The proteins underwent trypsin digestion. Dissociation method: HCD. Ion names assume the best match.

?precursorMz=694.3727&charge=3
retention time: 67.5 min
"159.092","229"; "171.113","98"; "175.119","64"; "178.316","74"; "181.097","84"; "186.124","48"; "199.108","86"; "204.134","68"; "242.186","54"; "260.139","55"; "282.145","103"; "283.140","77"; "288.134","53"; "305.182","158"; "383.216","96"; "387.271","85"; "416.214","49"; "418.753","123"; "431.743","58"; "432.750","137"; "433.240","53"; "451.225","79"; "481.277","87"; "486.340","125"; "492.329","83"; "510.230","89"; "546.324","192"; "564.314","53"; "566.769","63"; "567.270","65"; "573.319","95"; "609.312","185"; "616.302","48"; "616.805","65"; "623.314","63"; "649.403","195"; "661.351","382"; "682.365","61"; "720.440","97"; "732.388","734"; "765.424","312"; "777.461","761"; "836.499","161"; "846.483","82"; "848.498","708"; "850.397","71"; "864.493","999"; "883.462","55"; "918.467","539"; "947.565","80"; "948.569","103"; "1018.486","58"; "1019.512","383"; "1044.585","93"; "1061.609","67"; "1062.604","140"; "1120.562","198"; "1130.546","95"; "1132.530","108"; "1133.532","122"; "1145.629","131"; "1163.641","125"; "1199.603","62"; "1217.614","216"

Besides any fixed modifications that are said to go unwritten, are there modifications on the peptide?
Modifications to report: none.

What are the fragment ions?
Imm-W	159.092
int PT-CO	171.113
int PT-H2O	181.097
y2-H2O	186.124
int PT	199.108
y2	204.134
b2	242.186
int TW-CO	260.139
int TW	288.134
y3	305.182
b7(2+)	383.216
y4-NH3	416.214
b8(2+)	432.750
y4	433.240
y8-NH3(2+)	451.225
b9(2+)	481.277
b4	492.329
y5	546.324
b11-H2O(2+)	573.319
y11(2+)	609.312
y6	661.351
y7	732.388
b7	765.424
a8	836.499
b8-H2O	846.483
b8	864.493
y8	918.467
y9	1019.512
b10-H2O	1044.585
y10	1120.562
b11-H2O	1145.629
b11	1163.641
y11-H2O	1199.603
y11	1217.614

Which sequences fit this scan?
KLLHGSEVPTTWADLQTGK [almost certain]
Likely interfering peptide: LKESTGM(ox)SPANVAGAYVIVR [z=3] - y1 175.119, y3 387.271, y4 486.340, y5 649.403, y6 720.440, y7 777.461, y8 848.498, b8 850.397, y9 947.565, b10 1018.486, y10 1061.609, b11 1132.530